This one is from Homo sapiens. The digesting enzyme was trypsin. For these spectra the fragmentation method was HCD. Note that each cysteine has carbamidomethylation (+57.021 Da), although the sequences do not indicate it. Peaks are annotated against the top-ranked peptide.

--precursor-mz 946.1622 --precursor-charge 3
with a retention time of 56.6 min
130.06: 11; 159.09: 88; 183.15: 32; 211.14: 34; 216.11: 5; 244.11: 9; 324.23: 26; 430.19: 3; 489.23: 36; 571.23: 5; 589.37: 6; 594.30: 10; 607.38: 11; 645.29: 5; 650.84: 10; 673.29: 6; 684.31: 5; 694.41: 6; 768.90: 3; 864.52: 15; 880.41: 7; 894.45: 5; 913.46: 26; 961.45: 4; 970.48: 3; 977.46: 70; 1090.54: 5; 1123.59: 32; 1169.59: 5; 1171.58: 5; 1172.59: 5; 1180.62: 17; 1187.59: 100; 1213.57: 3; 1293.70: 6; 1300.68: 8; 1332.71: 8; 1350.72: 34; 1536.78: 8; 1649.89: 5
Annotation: 880.41 -> y7; 977.46 -> y8; 489.23 -> y8++; 1090.54 -> y9; 1187.59 -> y10; 594.30 -> y10++; 1300.68 -> y11; 650.84 -> y11++; 211.14 -> b2; 324.23 -> b3; 607.38 -> b6; 694.41 -> b7; 864.52 -> b9; 1180.62 -> b13; 1293.70 -> b14; 1350.72 -> b15; 1649.89 -> b17; 913.46 -> y8-CH4SO; 1123.59 -> y10-CH4SO; 1169.59 -> y10-H2O; 589.37 -> b6-H2O; 1332.71 -> b15-H2O; 183.15 -> a2; 216.11 -> internal GW-CO; 244.11 -> internal GW; 571.23 -> internal PSQEE; 159.09 -> immonium W
What it could be: {"PLLPSVSGLGGSDLGWLPIPSQEELM(ox)K": "99%"}
Modifications: oxidation on M26
Elemental formula: C128H206N30O40S
Monoisotopic mass: 2835.4728 Da
Precursor mass error: -2.8 ppm
Protein: Forkhead box protein I1 (FOXI1, Q12951)
Location: 94-120
Residues the ladder does not order: P1-L2, P4-V6, G8-L9, G10-D13, S21-K27